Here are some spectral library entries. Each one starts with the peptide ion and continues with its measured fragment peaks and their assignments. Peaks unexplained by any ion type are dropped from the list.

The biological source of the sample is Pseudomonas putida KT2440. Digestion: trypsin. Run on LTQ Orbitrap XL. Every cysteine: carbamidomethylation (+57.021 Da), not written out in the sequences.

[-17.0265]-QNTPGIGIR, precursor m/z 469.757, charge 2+
70.066 ... 720 <immonium P>
74.061 ... 233 <immonium T>
84.045 ... 66 <a1+>
86.097 ... 821 <immonium L/I>
155.082 ... 96 <int PG>
175.118 ... 202 <y1+>
226.082 ... 29 <b2+>
306.695 ... 1000 <y6++>
345.225 ... 694 <y3+>
458.311 ... 69 <y4+>
515.329 ... 460 <y5+>
612.381 ... 699 <y6+>
Confidence in the match: 0.99